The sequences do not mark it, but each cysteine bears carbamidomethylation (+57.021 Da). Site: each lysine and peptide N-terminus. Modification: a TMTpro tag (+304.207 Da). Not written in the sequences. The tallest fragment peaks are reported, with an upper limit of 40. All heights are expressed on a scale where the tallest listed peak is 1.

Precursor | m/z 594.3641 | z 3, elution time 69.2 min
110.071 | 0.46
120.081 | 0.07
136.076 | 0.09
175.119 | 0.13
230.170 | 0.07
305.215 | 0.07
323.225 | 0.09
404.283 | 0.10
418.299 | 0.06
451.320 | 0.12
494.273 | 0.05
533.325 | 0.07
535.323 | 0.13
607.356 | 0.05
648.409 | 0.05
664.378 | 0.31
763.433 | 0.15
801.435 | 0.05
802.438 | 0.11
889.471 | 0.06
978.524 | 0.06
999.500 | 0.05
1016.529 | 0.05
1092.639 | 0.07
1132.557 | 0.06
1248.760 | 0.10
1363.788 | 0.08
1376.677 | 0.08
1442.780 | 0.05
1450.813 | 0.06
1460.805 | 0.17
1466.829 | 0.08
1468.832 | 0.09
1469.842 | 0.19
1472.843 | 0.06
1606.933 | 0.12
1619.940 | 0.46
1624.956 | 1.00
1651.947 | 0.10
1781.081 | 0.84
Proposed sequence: LDQTVAELKR
P(correct): 90%
Runners-up: none found
Elemental formula: C66[13C]14H139N17[15N]4O23
Intensity explained: 22%
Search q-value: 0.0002
From protein: Tubulin-specific chaperone cofactor E-like protein (Tbcel, Q5PQJ7)
Organism: Rattus norvegicus
Order taken from the database: Q3-K9
Peak annotations: p 1781.081, y1 175.119, y8 1248.760, y9 1363.788, tag ion 305.215, b2 533.325, b1 418.299
Another precursor seems to contribute: VMLDQSHGLATFR, 3+, precursor 593.66. Ions: y4 494.273, b2 535.323, y5 607.356, b3 648.409, y6 664.378, b4 763.433, y7 801.435, b6 978.524, y9 1016.529

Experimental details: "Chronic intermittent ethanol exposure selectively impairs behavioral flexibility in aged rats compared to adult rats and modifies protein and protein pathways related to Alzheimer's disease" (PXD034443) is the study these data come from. The sample was obtained from Rattus norvegicus. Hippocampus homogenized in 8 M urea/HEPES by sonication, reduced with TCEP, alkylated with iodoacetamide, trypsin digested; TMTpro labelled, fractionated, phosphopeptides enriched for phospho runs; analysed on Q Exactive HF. The sample: material: hippocampus; time: young adult (8 weeks old at start); tmt mix: ethanol gavage and water gavage rats; fraction: 9. Peptides were produced with trypsin as the protease. Which instrument? Q Exactive HF.